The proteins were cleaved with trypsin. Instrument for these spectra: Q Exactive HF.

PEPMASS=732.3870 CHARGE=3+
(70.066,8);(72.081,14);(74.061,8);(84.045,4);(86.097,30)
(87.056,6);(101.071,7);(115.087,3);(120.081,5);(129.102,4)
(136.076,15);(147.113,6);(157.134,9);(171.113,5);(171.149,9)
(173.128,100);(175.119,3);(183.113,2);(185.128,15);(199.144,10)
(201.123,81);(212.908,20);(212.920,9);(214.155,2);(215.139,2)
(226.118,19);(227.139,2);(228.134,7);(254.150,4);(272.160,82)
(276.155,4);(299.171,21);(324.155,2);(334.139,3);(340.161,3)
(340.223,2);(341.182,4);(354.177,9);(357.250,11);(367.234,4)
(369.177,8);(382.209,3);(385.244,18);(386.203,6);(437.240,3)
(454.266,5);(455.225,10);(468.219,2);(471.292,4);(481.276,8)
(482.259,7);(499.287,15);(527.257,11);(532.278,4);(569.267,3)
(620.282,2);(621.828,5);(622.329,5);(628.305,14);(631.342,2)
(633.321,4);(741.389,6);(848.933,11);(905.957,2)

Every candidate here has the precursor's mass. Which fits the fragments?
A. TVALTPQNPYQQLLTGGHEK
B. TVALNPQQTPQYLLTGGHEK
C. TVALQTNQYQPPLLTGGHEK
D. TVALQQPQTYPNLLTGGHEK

Answer B: TVALNPQQTPQYLLTGGHEK.

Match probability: 99%
What each peak is: y1 at 147.113, y1++ at 74.061, y2 at 276.155, y5 at 527.257, y6 at 628.305, y7 at 741.389, y11++ at 621.828, y15++ at 848.933, y16++ at 905.957, b2 at 201.123, b3 at 272.160, b4 at 385.244, b5 at 499.287, y1-H2O at 129.102, b2-H2O at 183.113, b3-H2O at 254.150, b4-H2O at 367.234, b5-H2O at 481.276, b5-NH3 at 482.259, a2 at 173.128, a4 at 357.250, a5 at 471.292, internal AL-CO at 157.134, internal VA at 171.113, internal AL at 185.128, internal LT at 215.139, internal PQ at 226.118, internal LN at 228.134, internal ALN at 299.171, internal NPQ at 340.161, internal PQQ at 354.177, internal PQQT at 455.225, internal NPQQ at 468.219, imm. P at 70.066, imm. V at 72.081, imm. E-H2O at 84.045, imm. L/I at 86.097, imm. N at 87.056, imm. Q at 101.071, imm. Y at 136.076, y11++ 13C at 622.329